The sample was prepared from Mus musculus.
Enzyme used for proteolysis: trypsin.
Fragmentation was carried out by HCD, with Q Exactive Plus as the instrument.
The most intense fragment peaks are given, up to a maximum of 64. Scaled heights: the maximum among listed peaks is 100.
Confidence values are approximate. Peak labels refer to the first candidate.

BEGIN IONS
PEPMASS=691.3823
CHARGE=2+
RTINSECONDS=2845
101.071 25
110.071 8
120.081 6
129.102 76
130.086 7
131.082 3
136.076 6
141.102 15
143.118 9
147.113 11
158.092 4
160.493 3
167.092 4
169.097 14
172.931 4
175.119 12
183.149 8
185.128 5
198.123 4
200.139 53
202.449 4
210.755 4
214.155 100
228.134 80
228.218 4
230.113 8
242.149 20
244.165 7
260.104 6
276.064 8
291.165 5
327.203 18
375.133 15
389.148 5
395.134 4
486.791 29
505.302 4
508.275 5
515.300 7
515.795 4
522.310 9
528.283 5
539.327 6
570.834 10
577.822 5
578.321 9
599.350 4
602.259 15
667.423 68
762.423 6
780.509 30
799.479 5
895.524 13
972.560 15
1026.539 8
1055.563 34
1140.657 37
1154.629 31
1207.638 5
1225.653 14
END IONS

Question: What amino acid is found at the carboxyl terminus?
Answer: Lysine, i.e. K.

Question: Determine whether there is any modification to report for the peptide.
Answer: Yes: carbamidomethylation on the N-terminus and carbamidomethylation on C4.

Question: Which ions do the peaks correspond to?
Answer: y1+ +K at 147.113; y6+ at 667.423; y7+ +I at 780.509; y8+ +D at 895.524; y9+ +C[+57.0215] at 1055.563; y9++ at 528.283; y10+ +V at 1154.629; y10++ at 577.822; y11+ +A at 1225.653; b2+ +[+57.0215]-VA at 228.134; b3+ +V at 327.203; b5+ +C[+57.0215]D at 602.259; y1-NH3+ at 130.086; y11-H2O+ at 1207.638; a1+ at 129.102; a2+ at 200.139; int VC[+57.0215] at 260.104; int C[+57.0215]D at 276.064; int VC[+57.0215]D at 375.133; int C[+57.0215]DI at 389.148

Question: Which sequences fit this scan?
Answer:
* [+57.0215]-VAVC[+57.0215]DIPPRGLK: probable

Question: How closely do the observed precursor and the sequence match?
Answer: -3.4 ppm, based on a calculated m/z of 691.3847.

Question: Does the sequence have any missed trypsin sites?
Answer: 1 in total, after R9.

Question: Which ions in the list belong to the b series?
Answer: b2, b3 and b5.

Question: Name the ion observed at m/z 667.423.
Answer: The annotation at m/z 667.423 is y6+, which stands for the last 6 residues (PPRGLK), charge 1+.